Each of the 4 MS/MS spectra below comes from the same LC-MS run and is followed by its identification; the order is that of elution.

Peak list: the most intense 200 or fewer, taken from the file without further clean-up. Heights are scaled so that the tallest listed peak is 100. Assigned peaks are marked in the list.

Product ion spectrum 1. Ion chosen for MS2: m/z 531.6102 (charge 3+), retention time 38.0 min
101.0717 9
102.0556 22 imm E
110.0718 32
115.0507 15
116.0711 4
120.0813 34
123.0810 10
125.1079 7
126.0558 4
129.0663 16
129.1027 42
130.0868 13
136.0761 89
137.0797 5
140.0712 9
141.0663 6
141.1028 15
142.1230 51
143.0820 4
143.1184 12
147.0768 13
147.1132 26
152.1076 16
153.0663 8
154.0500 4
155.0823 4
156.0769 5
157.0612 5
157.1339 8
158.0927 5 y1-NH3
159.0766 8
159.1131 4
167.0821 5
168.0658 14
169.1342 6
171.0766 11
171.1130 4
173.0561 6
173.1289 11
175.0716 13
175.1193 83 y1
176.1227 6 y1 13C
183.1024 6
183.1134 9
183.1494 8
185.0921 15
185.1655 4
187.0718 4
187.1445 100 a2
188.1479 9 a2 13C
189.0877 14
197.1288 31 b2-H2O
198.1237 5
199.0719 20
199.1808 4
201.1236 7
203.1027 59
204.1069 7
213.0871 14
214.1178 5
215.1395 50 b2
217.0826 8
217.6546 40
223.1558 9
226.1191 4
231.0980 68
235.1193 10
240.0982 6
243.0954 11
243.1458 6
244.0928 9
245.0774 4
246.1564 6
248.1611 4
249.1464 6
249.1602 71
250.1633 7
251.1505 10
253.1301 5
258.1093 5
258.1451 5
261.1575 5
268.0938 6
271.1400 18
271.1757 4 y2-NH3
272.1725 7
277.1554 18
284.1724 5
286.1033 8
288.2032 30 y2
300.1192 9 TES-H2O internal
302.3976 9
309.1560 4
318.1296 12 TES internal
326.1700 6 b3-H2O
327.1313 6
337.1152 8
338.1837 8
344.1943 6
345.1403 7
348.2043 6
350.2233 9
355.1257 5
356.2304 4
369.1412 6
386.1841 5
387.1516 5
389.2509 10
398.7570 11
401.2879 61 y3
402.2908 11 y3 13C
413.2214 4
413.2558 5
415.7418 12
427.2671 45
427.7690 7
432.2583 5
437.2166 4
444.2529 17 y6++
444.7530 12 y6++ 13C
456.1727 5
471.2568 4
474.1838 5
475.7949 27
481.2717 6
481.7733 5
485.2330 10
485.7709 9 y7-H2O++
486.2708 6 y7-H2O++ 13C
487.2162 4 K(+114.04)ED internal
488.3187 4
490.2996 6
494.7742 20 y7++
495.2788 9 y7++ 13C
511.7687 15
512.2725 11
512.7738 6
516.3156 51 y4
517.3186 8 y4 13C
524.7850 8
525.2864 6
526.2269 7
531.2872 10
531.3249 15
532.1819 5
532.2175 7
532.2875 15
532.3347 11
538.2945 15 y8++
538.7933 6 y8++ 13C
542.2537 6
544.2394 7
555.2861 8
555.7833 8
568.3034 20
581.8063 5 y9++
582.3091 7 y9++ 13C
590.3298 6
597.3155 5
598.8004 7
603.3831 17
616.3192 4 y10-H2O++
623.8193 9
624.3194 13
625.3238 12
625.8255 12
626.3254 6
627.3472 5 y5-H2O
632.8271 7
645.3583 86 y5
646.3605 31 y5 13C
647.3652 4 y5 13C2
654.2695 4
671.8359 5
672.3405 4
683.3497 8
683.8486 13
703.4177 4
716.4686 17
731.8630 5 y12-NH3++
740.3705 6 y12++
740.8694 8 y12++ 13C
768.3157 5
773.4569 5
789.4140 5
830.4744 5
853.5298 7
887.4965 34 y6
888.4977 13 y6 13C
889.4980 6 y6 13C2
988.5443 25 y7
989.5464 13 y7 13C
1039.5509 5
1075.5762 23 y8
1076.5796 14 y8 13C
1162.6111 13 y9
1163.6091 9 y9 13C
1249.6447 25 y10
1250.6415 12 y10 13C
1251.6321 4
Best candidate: ITESSSTK(+114.04)EDLLR, 99%
Theoretical neutral mass: 1591.8053 Da | Precursor error: +2.2 ppm | Cleavages seen: 12 of 12 | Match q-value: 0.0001 | Organism: Homo sapiens

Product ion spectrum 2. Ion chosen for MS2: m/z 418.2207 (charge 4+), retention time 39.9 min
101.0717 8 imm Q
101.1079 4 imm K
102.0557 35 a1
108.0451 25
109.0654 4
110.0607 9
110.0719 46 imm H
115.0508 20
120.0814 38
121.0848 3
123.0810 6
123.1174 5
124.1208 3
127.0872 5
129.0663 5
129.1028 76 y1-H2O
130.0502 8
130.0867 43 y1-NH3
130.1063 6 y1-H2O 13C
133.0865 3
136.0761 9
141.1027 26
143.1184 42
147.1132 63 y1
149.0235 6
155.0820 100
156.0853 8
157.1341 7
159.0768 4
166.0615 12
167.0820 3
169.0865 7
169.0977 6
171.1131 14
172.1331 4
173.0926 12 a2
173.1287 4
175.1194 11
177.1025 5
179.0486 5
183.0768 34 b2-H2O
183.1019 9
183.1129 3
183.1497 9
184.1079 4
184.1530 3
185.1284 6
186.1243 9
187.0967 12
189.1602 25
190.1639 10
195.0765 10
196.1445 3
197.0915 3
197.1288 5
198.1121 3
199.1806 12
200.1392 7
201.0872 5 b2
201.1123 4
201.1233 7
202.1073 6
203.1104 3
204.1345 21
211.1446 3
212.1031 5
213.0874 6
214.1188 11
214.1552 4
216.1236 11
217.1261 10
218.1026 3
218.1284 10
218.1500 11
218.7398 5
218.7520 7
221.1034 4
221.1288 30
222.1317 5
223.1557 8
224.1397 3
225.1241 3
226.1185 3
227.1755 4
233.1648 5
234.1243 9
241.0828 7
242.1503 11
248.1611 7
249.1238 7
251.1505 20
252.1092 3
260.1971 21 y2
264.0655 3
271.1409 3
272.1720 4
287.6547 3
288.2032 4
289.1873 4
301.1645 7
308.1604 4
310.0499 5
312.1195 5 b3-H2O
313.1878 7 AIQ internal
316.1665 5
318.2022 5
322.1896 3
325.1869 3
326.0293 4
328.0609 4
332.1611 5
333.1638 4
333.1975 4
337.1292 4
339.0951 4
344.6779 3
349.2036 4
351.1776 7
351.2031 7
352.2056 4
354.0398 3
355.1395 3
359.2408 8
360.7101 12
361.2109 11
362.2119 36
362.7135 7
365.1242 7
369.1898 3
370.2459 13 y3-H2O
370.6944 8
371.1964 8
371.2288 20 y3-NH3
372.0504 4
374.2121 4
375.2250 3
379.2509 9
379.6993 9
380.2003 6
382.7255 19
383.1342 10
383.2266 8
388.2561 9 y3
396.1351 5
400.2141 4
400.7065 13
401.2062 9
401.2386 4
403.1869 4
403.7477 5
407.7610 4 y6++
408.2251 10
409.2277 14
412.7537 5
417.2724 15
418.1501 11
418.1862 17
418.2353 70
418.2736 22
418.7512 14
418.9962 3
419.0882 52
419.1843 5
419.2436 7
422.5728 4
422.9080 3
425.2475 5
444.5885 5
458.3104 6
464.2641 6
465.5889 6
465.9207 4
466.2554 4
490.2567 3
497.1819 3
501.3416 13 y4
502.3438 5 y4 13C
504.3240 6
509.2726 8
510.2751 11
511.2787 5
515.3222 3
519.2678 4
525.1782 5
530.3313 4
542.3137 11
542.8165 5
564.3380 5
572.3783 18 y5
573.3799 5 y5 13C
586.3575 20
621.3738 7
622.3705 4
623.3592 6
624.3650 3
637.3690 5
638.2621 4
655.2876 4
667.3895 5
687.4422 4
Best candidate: EAEEM(+15.99)HIK(+114.04)AIQIK, 90%
Theoretical neutral mass: 1668.8505 Da | Precursor error: +1.9 ppm | Cleavages seen: 7 of 12 | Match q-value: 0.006 | Organism: Homo sapiens
Likely co-fragmented peptide: NPITGFGK (2+, m/z 417.23): 204.1345 (y2), 212.1031 (b2), 325.1869 (b3), 351.2031 (y3), 408.2251 (y4), 509.2726 (y5)

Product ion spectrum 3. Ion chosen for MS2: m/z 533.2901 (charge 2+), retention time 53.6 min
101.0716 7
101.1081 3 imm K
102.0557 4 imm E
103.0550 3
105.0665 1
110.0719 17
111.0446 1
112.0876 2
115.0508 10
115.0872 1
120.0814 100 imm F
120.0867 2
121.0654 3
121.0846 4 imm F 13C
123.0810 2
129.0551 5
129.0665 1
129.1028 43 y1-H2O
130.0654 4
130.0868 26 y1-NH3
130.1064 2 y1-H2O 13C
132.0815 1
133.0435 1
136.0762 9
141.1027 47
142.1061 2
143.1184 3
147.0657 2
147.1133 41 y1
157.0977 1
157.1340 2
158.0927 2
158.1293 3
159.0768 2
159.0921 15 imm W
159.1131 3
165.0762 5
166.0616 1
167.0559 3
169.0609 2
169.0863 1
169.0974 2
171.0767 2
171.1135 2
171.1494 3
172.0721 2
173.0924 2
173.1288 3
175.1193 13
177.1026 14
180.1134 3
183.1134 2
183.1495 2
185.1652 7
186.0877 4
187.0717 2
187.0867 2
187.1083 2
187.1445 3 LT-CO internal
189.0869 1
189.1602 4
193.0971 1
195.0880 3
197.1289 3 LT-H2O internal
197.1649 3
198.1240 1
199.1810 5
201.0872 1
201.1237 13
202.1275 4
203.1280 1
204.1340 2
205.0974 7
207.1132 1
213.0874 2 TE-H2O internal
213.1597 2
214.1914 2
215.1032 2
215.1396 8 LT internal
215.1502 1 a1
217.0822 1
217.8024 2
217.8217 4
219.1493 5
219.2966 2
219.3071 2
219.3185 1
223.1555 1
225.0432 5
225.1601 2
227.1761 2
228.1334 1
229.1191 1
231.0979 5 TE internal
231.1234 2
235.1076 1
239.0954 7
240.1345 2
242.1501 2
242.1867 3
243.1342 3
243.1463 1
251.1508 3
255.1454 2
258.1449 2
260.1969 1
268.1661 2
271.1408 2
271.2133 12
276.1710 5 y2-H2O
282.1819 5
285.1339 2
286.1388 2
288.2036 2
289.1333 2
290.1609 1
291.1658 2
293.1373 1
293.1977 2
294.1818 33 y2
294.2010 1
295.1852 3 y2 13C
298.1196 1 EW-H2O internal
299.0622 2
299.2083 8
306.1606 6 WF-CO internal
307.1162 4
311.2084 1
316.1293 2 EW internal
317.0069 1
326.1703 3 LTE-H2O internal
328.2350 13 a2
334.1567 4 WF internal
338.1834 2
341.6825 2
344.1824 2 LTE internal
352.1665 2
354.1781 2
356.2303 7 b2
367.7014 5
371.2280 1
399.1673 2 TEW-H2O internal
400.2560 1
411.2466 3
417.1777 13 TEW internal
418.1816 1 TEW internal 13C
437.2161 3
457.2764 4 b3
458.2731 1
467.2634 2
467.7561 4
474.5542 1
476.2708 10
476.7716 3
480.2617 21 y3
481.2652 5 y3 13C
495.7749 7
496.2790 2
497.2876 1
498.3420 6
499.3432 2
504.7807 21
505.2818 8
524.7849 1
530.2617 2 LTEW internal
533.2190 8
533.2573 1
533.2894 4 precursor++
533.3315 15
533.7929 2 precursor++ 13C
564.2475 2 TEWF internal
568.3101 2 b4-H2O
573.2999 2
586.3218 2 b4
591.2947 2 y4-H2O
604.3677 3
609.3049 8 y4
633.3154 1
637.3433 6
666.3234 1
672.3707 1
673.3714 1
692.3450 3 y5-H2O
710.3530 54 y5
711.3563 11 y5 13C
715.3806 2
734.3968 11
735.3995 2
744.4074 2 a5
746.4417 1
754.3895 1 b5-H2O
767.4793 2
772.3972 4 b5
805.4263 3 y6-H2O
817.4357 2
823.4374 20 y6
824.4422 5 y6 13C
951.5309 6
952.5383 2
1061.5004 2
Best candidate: K(+114.04)LTEWFK, 99%
Theoretical neutral mass: 1064.5655 Da | Precursor error: +0.2 ppm | Cleavages seen: 6 of 6 | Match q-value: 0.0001 | Organism: Homo sapiens

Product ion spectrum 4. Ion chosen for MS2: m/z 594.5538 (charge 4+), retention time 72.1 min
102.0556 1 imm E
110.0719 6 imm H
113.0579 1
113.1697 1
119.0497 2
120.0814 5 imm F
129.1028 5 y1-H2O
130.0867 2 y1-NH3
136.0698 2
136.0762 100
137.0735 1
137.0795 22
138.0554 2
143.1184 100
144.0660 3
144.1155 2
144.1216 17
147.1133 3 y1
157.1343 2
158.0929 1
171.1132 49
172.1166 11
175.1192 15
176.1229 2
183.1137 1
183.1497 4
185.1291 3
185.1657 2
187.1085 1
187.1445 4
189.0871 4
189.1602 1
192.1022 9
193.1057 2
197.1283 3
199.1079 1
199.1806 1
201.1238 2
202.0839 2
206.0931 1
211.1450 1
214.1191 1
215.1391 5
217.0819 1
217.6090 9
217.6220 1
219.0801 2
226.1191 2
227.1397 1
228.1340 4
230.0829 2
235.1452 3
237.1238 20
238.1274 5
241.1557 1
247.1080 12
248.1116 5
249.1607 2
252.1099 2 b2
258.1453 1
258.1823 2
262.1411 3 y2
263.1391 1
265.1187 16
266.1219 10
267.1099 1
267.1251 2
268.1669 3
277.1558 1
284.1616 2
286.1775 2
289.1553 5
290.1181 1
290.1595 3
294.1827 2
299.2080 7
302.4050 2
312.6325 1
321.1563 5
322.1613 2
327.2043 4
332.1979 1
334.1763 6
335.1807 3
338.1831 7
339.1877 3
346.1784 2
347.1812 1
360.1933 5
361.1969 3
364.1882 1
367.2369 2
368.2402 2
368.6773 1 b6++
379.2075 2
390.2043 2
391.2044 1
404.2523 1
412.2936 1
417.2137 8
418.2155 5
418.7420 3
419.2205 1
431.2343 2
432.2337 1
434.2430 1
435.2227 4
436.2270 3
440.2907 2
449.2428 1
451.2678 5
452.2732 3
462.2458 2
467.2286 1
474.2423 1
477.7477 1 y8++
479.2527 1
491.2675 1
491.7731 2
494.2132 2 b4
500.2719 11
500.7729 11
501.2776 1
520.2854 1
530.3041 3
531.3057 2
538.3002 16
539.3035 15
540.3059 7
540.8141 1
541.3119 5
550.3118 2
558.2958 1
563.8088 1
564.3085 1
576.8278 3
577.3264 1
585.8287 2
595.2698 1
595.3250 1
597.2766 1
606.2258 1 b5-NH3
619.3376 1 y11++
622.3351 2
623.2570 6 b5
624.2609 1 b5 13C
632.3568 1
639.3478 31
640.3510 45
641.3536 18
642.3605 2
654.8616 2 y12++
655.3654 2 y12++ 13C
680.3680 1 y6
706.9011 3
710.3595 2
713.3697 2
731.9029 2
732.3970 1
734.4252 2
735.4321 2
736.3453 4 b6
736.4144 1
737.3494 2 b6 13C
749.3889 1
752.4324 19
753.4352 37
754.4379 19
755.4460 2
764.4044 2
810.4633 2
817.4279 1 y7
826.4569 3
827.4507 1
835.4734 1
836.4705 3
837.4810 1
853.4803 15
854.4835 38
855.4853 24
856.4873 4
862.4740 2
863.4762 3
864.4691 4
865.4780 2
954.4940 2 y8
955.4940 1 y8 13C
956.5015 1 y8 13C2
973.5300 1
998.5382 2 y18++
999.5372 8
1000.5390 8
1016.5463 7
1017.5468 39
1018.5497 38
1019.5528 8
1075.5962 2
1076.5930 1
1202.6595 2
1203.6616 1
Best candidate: NHQNEIIAM(+15.99)AALVHHSFALDK, 90%
Theoretical neutral mass: 2374.1852 Da | Precursor error: +0.4 ppm | Cleavages seen: 12 of 20 | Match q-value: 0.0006 | Organism: Homo sapiens
Likely co-fragmented peptide: AVYTLTSLYR (2+, m/z 593.83): 171.1132 (b2), 175.1192 (y1), 334.1763 (b3), 338.1831 (y2), 451.2678 (y3), 538.3002 (y4), 639.3478 (y5), 752.4324 (y6), 853.4803 (y7), 1016.5463 (y8)

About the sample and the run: Sample species: Homo sapiens. Sample conditions: strain: U2OS; material: cells; treatment: MG132 (proteasome inhibitor); dose: 10 µM; time: 4 h; medium: DMEM with 10% fetal bovine serum; extract: diGly (K-ε-GG) antibody enrichment; fraction: pool P1. The peptides result from digestion with trypsin. The peptide ions were fragmented by HCD; the mass spectrometer was Q Exactive.